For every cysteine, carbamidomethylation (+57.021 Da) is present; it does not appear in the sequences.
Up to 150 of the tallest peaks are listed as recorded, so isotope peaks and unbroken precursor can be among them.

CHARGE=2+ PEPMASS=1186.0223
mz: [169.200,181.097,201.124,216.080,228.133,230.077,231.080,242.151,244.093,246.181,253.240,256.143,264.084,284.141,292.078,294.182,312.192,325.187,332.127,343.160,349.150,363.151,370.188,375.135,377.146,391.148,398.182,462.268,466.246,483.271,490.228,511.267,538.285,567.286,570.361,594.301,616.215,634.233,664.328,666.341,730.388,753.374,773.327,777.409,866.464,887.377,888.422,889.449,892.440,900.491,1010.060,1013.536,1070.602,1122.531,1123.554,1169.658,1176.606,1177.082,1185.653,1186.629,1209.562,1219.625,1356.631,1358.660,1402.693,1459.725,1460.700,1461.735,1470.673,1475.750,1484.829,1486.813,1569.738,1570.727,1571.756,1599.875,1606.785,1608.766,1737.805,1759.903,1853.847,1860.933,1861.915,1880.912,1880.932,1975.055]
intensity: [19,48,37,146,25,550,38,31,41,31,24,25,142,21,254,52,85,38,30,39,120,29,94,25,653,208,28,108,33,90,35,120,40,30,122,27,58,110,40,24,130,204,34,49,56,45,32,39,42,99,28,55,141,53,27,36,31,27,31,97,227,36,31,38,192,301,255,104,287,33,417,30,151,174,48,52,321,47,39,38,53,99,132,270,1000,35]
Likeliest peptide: CMVQDMFGPEYFLSQYEVK [very strong, 99%]
Intensity explained: 23%
Organism: Nematostella vectensis
Observed mass: 2370.030 Da
Order taken from the database: C1-M2, Q4-D5, P9-E10, Y16-E17, V18-K19
Marked peaks: 246.181 y2, 264.084 a2, 292.078 b2, 343.160 VQD internal, 363.151 a3, 375.135 QDM internal, 391.148 b3, 538.285 y4, 616.215 b5-H2O, 634.233 b5, 666.341 y5, 753.374 y6, 866.464 y7, 1013.536 y8, 1176.606 y9, 1402.693 y11, 1459.725 y12, 1606.785 y13, 1737.805 y14

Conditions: The sample analysed here came from Nematostella vectensis. The protease used was trypsin. The mass spectrometer was Q Exactive. The software merged each recognised isotope cluster into one peak at charge 1.